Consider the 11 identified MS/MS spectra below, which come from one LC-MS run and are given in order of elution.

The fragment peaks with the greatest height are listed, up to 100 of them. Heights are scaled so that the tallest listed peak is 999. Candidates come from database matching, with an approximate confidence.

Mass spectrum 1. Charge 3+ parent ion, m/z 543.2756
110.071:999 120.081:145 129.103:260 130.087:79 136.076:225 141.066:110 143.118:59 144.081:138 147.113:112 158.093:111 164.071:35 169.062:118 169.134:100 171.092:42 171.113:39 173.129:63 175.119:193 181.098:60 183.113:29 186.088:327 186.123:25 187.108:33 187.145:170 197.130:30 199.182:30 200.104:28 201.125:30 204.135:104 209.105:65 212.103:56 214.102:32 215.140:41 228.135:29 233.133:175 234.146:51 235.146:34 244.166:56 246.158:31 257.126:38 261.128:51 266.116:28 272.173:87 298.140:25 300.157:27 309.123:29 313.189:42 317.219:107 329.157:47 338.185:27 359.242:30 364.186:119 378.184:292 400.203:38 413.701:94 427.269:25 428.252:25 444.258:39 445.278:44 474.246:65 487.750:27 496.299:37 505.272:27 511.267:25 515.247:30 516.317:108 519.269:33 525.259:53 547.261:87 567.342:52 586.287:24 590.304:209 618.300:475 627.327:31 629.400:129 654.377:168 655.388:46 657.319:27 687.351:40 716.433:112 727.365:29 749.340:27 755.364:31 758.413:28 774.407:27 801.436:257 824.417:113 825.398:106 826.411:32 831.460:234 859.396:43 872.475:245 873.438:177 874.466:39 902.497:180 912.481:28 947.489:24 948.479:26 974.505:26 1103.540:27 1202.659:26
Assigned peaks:
175.119  y1
246.158  y2
359.242  y3
496.299  y4
567.342  y5
654.377  y6
801.436  y7
872.475  y8
505.272  y9(2+)
329.157  b3
547.261  b5
618.300  b6
755.364  b7
378.184  b7(2+)
826.411  b8
413.701  b8(2+)
158.093  y1-17
727.365  y14-17(2+)
519.269  a5
590.304  a6
110.071  H immonium
120.081  F immonium
Shortlist:
1. RGDAFAHAFSAHLAR as its M+1 isotope	strong
Molecular formula: C72H107N25O19

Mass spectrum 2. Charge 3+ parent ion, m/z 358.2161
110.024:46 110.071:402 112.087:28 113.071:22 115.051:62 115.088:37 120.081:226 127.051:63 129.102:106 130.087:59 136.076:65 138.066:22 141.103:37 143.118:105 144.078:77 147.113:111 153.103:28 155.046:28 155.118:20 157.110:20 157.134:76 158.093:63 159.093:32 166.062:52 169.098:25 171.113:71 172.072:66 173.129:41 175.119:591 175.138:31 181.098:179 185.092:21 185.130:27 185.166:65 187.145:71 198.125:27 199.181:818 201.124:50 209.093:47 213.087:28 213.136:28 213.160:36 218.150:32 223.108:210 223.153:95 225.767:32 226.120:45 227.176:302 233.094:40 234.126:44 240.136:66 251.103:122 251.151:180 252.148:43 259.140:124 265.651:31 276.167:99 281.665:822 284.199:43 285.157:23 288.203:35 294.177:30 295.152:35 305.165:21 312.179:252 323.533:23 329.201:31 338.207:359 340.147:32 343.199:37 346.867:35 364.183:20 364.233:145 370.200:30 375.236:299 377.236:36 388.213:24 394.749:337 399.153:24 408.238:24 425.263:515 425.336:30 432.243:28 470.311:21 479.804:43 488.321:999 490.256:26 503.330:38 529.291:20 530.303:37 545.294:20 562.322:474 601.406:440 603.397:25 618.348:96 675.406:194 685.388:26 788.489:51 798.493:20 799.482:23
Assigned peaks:
175.119  y1
312.179  y2
425.263  y3
213.136  y3(2+)
562.322  y4
281.665  y4(2+)
675.406  y5
338.207  y5(2+)
788.489  y6
394.749  y6(2+)
479.804  y8(2+)
172.072  b2
285.157  b3
157.110  y1-18
158.093  y1-17
295.152  y2-17
408.238  y3-17
545.294  y4-17
155.046  b2-17
144.078  a2
284.199  GLL internal
364.233  LLH internal
388.213  HIH internal
110.071  H immonium
112.087  R-17 immonium
Shortlist:
1. NGLLLHIHR	very strong
Molecular formula: C48H81N17O11; Mass error: -3.4 ppm; Cleavage: one end was not made by the enzyme

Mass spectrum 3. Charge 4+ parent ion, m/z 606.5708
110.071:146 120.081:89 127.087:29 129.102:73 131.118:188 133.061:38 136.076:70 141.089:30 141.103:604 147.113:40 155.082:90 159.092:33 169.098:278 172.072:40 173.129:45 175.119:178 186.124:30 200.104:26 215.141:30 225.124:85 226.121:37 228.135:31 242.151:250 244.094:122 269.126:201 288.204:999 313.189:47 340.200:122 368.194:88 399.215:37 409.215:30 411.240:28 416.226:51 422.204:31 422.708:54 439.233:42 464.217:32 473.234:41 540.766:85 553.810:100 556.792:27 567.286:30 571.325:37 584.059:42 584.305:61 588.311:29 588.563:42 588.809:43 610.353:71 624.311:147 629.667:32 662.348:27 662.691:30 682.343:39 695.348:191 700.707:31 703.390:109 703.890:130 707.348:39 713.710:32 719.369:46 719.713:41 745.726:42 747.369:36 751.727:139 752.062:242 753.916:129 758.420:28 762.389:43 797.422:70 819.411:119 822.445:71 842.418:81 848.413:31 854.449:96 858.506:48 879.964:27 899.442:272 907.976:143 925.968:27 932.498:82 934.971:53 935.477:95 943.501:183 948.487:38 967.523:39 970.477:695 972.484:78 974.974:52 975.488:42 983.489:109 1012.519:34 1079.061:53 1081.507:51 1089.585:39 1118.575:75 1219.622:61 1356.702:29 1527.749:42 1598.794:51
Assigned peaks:
175.119  y1
288.204  y2
571.325  y5
553.810  y10(2+)
610.353  y11(2+)
703.390  y12(2+)
753.916  y13(2+)
822.445  y14(2+)
907.976  y16(2+)
943.501  y17(2+)
662.348  y18(3+)
719.369  y20(3+)
751.727  y21(3+)
588.311  y22(4+)
169.098  b2
925.968  b18(2+)
1089.585  y10-17
934.971  y17-17(2+)
1118.575  y21-17(2+)
141.103  a2
228.135  VAG internal
269.126  PGN internal
368.194  PGNV internal
439.233  PGNVA internal
110.071  H immonium
159.092  W immonium
588.563  y22(4+) 13C
588.809  y22(4+) 13C2
703.890  y12(2+) 13C
752.062  y21(3+) 13C
935.477  y17-17(2+) 13C
Shortlist:
1. APPGNVAGNHTWIGPPQRPADLR as its M+2 isotope	strong
Molecular formula: C107H165N35O30

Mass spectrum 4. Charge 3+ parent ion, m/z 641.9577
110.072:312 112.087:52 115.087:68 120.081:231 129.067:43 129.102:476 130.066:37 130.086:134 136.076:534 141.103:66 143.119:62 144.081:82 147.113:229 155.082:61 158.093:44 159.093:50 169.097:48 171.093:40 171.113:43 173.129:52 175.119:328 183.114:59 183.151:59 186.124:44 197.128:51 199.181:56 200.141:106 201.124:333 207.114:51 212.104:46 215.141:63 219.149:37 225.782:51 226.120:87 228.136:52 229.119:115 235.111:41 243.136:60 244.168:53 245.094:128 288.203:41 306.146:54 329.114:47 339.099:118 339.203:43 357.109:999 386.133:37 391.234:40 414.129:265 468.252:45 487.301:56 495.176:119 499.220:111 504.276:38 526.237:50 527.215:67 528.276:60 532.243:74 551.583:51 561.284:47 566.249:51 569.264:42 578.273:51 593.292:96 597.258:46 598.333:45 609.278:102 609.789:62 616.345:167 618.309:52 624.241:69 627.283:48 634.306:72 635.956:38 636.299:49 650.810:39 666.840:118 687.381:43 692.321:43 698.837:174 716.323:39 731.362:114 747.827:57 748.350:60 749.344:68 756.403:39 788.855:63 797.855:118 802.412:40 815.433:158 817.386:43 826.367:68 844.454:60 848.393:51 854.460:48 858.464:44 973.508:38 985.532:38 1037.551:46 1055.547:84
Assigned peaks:
175.119  y1
487.301  y4
616.345  y5
731.362  y6
844.454  y7
973.508  y8
797.855  y13(2+)
532.243  y13(3+)
848.393  y14(2+)
229.119  b2
597.258  b10(2+)
158.093  y1-17
598.333  y5-18
788.855  y13-18(2+)
201.124  a2
635.956  precursor-18(3+)
112.087  R-17 immonium
Shortlist:
1. DITPDDKQELDEALQR, carrying a calcium ion in place of two protons (+37.947 Da) at an undetermined site	strong

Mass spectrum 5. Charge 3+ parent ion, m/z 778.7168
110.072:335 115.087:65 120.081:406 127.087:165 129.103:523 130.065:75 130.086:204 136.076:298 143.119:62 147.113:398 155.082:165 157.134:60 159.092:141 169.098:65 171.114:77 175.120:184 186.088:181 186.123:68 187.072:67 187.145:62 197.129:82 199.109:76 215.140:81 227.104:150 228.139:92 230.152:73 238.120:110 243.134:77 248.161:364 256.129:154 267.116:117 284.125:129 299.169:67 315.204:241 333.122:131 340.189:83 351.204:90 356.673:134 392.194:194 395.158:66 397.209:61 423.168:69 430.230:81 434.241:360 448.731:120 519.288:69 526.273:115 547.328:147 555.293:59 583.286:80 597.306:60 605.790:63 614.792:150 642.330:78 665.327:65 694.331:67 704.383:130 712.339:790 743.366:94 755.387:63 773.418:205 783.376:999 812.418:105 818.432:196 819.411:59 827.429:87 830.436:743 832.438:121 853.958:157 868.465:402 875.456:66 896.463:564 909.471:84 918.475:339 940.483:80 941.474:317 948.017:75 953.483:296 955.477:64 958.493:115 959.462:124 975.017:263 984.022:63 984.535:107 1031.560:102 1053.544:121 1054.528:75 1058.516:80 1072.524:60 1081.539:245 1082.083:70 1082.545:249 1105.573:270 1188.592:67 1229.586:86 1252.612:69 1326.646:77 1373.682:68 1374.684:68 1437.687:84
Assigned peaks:
147.113  y1
248.161  y2
434.241  y3
547.328  y4
773.418  y6
830.436  y7
958.493  y8
1105.573  y9
1252.612  y10
1437.687  y12
526.273  b6
597.306  b7
712.339  b8
356.673  b8(2+)
783.376  b9
392.194  b9(2+)
896.463  b10
448.731  b10(2+)
953.483  b11
1081.539  b12
614.792  b13(2+)
129.103  y1-18
130.086  y1-17
230.152  y2-18
940.483  y8-18
941.474  y8-17
1373.682  y12-64
694.331  b8-18
605.790  b13-18(2+)
868.465  a10
1053.544  a12
127.087  GP-28 internal
143.119  IG-28 internal
155.082  GP internal
169.098  AP internal
171.114  IG internal
186.088  GQ internal
187.072  AD internal
199.109  PE-28 internal
215.140  EL-28 internal
227.104  PE internal
238.120  APS-18 internal
243.134  EL internal
256.129  APS internal
284.125  GPE internal
333.122  GQM(ox) internal
340.189  PEL internal
397.209  GPEL internal
423.168  QM(ox)F internal
120.081  F immonium
159.092  W immonium
1082.545  b12 13C
1374.684  y12-64 13C
Shortlist:
1. RAPSGGADAIGQM(ox)FQGPELWTK as its M+1 isotope	very strong
Molecular formula: C102H157N29O32S

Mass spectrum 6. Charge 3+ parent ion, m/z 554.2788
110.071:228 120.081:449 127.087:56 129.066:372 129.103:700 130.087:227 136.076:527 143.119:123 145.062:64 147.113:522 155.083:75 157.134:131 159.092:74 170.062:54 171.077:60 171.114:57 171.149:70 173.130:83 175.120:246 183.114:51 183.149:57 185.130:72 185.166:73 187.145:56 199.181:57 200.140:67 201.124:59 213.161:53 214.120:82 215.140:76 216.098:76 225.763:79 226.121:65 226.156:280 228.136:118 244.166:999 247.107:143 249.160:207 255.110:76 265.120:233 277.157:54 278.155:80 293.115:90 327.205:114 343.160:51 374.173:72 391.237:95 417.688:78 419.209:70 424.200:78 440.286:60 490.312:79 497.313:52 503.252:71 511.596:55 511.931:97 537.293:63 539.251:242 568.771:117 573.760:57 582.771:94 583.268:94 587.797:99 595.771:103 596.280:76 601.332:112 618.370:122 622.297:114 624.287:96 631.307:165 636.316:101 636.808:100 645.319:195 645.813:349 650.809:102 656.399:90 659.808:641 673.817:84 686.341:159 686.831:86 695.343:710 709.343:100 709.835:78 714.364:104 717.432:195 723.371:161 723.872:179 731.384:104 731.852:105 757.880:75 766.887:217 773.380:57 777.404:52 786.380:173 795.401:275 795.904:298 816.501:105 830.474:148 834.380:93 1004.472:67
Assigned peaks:
147.113  y1
244.166  y2
497.313  y5
249.160  y5(2+)
834.380  y8
417.688  y8(2+)
1004.472  y10
645.319  y13(2+)
723.371  y15(2+)
766.887  y16(2+)
511.596  y16(3+)
795.401  y17(2+)
129.066  b2
216.098  b3
129.103  y1-18
130.087  y1-17
226.156  y2-18
636.316  y13-18(2+)
636.808  y13-17(2+)
686.341  y14-17(2+)
757.880  y16-18(2+)
255.110  b4-18
228.136  GVA internal
511.931  y16(3+) 13C
723.872  y15(2+) 13C
795.904  y17(2+) 13C
Shortlist:
1. AGSGVATLGLPDSPGVPK and a calcium ion in place of two protons (+37.947 Da), position not fixed by the fragments	strong

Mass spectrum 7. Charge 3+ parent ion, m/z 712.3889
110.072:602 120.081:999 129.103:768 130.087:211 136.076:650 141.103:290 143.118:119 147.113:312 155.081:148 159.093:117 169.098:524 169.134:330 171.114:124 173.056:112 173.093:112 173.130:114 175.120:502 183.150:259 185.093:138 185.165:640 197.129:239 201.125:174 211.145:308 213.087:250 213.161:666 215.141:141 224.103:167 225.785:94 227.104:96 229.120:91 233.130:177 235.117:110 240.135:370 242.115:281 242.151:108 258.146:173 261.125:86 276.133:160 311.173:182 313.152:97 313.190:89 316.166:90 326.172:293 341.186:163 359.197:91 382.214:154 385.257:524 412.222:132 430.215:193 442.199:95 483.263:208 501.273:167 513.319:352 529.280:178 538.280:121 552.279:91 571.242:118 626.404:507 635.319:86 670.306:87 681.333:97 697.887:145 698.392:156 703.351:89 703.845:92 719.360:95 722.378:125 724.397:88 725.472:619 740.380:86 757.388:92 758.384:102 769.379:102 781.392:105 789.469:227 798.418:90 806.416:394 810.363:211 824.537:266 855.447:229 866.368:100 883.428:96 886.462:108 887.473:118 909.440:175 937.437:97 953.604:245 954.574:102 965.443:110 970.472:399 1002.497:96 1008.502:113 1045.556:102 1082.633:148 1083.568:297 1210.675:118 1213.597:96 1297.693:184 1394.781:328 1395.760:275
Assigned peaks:
175.120  y1
385.257  y3
513.319  y4
626.404  y5
725.472  y6
824.537  y7
1082.633  y9
1210.675  y11
1297.693  y12
1394.781  y13
697.887  y13(2+)
173.093  b2
359.197  b4
501.273  b6
740.380  b9
724.397  y14-18(2+)
155.081  b2-18
242.115  b3-18
341.186  b4-18
412.222  b5-18
483.263  b6-18
722.378  b9-18
240.135  AAP internal
242.151  VAA internal
258.146  SVA internal
311.173  AAPA internal
313.152  APSG internal
442.199  PSGAE internal
571.242  PSGAEE internal
698.392  y13(2+) 13C
Shortlist:
1. ATSVAAPAAPSGAEEVVLQPIR as its M+1 isotope	very strong
Molecular formula: C93H156N26O31

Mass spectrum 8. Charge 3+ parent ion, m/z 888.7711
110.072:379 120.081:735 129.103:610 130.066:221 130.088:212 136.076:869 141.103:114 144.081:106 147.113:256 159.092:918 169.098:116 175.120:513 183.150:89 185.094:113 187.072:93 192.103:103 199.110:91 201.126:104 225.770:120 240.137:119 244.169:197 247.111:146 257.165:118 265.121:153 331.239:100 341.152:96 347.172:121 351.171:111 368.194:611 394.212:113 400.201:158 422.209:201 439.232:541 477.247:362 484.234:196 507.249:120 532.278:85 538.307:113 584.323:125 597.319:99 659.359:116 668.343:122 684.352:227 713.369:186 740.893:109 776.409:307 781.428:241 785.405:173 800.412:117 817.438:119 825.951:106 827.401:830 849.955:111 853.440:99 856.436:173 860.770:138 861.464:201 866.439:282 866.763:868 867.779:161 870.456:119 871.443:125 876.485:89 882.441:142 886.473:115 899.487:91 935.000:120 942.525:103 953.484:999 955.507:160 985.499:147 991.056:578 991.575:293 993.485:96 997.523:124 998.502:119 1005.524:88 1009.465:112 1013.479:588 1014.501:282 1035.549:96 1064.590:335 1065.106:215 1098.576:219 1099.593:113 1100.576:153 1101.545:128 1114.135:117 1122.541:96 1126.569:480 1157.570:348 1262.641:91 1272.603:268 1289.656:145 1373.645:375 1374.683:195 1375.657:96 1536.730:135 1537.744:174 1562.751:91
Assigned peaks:
175.120  y1
347.172  y3
484.234  y4
597.319  y5
684.352  y6
785.405  y7
856.436  y8
953.484  y9
477.247  y9(2+)
1100.576  y10
1157.570  y11
1272.603  y12
1373.645  y13
1536.730  y14
400.201  b4
584.323  b6
713.369  b7
827.401  b8
1013.479  b9
507.249  b9(2+)
1126.569  b10
1289.656  b11
1562.751  b14
985.499  a9
1098.576  a10
882.441  precursor-17(3+)
141.103  PA-28 internal
169.098  PA internal
187.072  AD internal
201.126  SI internal
247.111  YT-18 internal
265.121  YT internal
439.232  TSIH internal
110.072  H immonium
120.081  F immonium
136.076  Y immonium
159.092  W immonium
1537.744  y14 13C
Shortlist:
1. RGADALENWLYTN(deam)GFPATSIHGDR as its M+2 isotope	strong
2. RGADALENWLYTNGFPATSIHGDR as its M+3 isotope	very weak
The extra dalton could be deamidation or an isotope peak.
Molecular formula: C117H172N34O38

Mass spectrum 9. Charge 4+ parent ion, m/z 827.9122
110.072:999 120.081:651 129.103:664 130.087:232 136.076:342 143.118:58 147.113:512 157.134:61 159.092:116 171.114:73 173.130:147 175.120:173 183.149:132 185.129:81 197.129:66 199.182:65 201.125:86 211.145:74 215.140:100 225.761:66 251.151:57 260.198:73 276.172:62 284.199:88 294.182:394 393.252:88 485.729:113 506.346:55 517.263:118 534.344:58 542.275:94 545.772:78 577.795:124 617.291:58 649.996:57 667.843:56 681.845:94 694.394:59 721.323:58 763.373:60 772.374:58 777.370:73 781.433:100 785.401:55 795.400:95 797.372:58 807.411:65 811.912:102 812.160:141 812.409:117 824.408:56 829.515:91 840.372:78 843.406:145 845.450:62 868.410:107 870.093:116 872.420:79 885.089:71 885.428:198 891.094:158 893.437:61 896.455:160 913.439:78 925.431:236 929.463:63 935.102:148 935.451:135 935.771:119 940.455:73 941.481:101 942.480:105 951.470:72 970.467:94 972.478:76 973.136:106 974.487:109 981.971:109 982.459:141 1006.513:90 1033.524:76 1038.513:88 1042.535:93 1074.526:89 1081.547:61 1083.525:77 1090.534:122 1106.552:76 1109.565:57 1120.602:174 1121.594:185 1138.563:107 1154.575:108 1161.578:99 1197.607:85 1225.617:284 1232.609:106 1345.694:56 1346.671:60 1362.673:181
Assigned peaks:
147.113  y1
294.182  y2
393.252  y3
197.129  y3(2+)
694.394  y6
781.433  y7
896.455  y8
1033.524  y9
517.263  y9(2+)
1090.534  y10
545.772  y10(2+)
1161.578  y11
1232.609  y12
1345.694  y13
795.400  y28(4+)
970.467  b7
485.729  b7(2+)
1083.525  b8
542.275  b8(2+)
1154.575  b9
577.795  b9(2+)
1225.617  b10
1362.673  b11
681.845  b11(2+)
868.410  b14(2+)
925.431  b15(2+)
617.291  b15(3+)
981.971  b16(2+)
1038.513  b17(2+)
1109.565  b19(2+)
891.094  b24(3+)
972.478  b26(3+)
129.103  y1-18
130.087  y1-17
276.172  y2-18
157.134  LA-28 internal
185.129  LA internal
284.199  VLA internal
110.072  H immonium
120.081  F immonium
159.092  W immonium
Shortlist:
1. EHDRFWVLAAHPEM(ox)NLLAAGHDSGMIVFK as its M+1 isotope	strong
2. EHDRFWVLAAHP(ox)EMNLLAAGHDSGMIVFK as its M+1 isotope	very weak
Same sequence; the site is what is uncertain.
Molecular formula: C149H223N41O41S2

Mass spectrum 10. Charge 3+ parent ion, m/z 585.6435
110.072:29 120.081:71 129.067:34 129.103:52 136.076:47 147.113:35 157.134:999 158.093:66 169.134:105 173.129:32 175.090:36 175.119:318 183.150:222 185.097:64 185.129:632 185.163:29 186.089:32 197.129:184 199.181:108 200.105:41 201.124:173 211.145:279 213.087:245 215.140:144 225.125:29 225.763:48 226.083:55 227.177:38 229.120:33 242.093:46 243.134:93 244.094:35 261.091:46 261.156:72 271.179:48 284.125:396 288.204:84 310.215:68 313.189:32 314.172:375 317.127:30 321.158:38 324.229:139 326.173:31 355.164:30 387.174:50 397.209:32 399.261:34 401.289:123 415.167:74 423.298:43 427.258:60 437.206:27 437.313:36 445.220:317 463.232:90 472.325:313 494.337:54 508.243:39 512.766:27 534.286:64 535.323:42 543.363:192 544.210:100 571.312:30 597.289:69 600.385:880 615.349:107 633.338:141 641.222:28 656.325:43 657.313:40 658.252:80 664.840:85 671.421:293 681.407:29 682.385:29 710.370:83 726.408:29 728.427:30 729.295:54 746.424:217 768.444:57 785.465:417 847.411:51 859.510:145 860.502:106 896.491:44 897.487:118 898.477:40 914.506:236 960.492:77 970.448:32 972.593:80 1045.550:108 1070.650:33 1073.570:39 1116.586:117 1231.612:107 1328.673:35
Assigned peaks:
175.119  y1
288.204  y2
401.289  y3
472.325  y4
543.363  y5
600.385  y6
671.421  y7
785.465  y8
914.506  y9
1045.550  y10
1116.586  y11
1231.612  y12
1328.673  y13
664.840  y13(2+)
185.129  b2
314.172  b3
427.258  b4
710.370  b7
158.093  y1-17
271.179  y2-17
768.444  y8-17
896.491  y9-18
897.487  y9-17
656.325  y13-17(2+)
157.134  a2
399.261  a4
129.067  AG internal
183.150  LP-28 internal
186.089  NA internal
199.181  LI-28 internal
200.105  AGA internal
211.145  LP internal
213.087  PD internal
215.140  IE-28 internal
225.125  IE-18 internal
226.083  EN-18 internal
227.177  LI internal
243.134  IE internal
244.094  EN internal
261.091  ME internal
284.125  PDA internal
313.189  GAAL internal
326.173  LPD internal
397.209  LPDA internal
415.167  PDAM internal
544.210  PDAME internal
658.252  PDAMEN internal
Shortlist:
1. AIELPDAMENAGAALIR	strong
Molecular formula: C75H127N21O25S; Mass error: +3.1 ppm

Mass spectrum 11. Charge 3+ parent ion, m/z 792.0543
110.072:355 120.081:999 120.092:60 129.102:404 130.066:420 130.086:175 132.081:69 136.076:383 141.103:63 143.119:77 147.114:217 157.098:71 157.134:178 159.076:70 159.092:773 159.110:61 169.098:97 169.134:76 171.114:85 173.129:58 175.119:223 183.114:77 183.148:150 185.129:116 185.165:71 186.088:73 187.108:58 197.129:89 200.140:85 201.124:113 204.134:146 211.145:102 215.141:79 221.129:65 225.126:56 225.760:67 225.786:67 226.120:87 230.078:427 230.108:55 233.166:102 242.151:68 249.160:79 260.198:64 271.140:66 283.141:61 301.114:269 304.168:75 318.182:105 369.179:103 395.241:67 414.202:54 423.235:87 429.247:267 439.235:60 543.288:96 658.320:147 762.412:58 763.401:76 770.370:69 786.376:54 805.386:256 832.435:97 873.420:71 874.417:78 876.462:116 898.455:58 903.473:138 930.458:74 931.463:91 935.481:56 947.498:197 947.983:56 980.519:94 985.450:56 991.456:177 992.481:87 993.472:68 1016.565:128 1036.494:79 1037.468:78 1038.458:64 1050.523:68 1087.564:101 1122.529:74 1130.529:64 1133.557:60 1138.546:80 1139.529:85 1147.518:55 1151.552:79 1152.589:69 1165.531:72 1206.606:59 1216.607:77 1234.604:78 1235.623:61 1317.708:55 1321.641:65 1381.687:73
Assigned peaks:
147.114  y1
204.134  y2
429.247  y4
543.288  y5
658.320  y6
805.386  y7
991.456  y8
1138.546  y9
215.141  b2
423.235  b4
762.412  b7
876.462  b8
947.498  b9
1133.557  b10
1234.604  b11
1381.687  b12
129.102  y1-18
130.086  y1-17
187.108  y2-17
197.129  b2-18
930.458  b9-17
1216.607  b11-18
395.241  a4
283.141  PQG internal
110.072  H immonium
120.081  F immonium
159.092  W immonium
931.463  b9-17 13C
Shortlist:
1. ITAHPLENAWTFWFDNPQGK as its M+2 isotope	very strong
Molecular formula: C112H154N28O30; Protein's organism: Triticum aestivum

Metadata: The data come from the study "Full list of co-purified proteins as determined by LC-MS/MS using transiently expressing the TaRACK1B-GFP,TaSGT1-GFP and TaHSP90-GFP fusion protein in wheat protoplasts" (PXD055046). Sample organism: Triticum aestivum. GFP-tagged wheat proteins TaRACK1B, TaSGT1 and TaHSP90 were transiently expressed in wheat protoplasts and immunoprecipitated to identify their co-purifying interacting proteins by LC-MS/MS. Each run holds the pull-down of one bait protein. Recorded for this sample: material: protoplasts; genotype: transient expression of TaSGT1-GFP; treatment: bait TaSGT1-GFP; time: 16 h after transfection; extract: immunoprecipitation eluate. Protein cleavage by trypsin. Fragmentation by HCD.